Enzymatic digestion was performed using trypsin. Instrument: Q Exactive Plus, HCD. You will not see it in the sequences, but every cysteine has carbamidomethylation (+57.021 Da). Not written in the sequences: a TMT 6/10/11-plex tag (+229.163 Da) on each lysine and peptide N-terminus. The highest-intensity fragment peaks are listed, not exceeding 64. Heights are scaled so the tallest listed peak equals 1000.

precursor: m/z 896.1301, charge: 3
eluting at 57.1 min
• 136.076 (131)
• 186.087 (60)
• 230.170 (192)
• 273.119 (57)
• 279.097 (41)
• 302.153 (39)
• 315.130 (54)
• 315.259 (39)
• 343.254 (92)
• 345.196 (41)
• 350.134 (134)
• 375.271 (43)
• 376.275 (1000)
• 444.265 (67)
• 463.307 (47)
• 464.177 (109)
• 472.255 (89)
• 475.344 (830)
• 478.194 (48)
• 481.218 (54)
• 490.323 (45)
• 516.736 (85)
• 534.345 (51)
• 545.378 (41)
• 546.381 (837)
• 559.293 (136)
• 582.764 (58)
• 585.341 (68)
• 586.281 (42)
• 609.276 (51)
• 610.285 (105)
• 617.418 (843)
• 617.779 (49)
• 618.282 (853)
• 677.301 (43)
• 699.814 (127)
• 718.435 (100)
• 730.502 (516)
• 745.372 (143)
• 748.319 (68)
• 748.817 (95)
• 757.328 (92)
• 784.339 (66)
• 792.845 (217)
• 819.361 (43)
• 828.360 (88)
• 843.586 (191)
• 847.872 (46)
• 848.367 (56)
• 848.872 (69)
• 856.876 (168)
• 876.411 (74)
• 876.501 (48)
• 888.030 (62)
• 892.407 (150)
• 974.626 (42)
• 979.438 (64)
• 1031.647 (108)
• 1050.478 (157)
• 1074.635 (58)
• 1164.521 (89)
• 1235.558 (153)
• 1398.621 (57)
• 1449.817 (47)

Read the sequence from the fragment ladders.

Precursor m/z 896.1301 at 3+ works out to 2685.368 Da neutral mass.

From the C-terminus, the y series, with water plus one proton (19.018) as its origin:
y1 376.275: +357.257 = K(+229.16)
y2 475.344: +99.069 = V
y3 546.381: +71.037 = A
y4 617.418: +71.037 = A
y5 730.502: +113.084 = L/I
y6 843.586: +113.084 = L/I
y7 974.626: +131.040 = M
y8 1031.647: +57.021 = G
What is left from the last y ion to MH+: 1654.73 = a gap that this step does not resolve

Reading the b ions from the N-terminus, with a proton (1.007) as the start:
b1 345.196: +344.189 = D with the terminal +229.16
b2 444.265: +99.069 = V
b3 559.293: +115.028 = D
b4 745.372: +186.079 = W
b5 892.407: +147.035 = M(+15.99)
b6 979.438: +87.031 = S
b7 1050.478: +71.040 = A
b8 1164.521: +114.043 = N
b9 1235.558: +71.037 = A
b10 1398.621: +163.063 = Y

Given the precursor mass, the b ion at 1398.621 and the y ion at 1031.647 break bonds that are 257.12 apart: tentatively A + W, or E + Q, order unknown

That gives DVDWM(ox)SANAY[gap 257.12]GMLLAAVK; these steps do not settle the rest. Leu and Ile weigh the same, so both are written L.

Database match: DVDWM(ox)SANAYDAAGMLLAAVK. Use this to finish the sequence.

257.12 Da is DAA, whose residues add up to 257.101.
Its calculated mass is 2685.355 Da, and the precursor gives 2685.368.

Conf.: secure, 99%
Annotation:
376.28 → y1+
475.34 → y2+
546.38 → y3+
617.42 → y4+
730.50 → y5+
843.59 → y6+
974.63 → y7+
1031.65 → y8+
345.20 → b1+
444.27 → b2+
559.29 → b3+
745.37 → b4+
892.41 → b5+
979.44 → b6+
1050.48 → b7+
1164.52 → b8+
1235.56 → b9+
1398.62 → b10+
186.09 → int AN
273.12 → int SAN
279.10 → int YD
302.15 → int GML
315.13 → int DAAG
350.13 → int AYD
464.18 → int NAYD
136.08 → imm. Y
230.17 → whole tag
Probably co-isolated: IFLDVVNEVASK, charge 2, m/z 896.54; its peaks: y2+ 463.31, b2+ 490.32, y3+ 534.35, b4+ 718.44, y6+ 876.50, y8+ 1074.64, y11+ 1449.82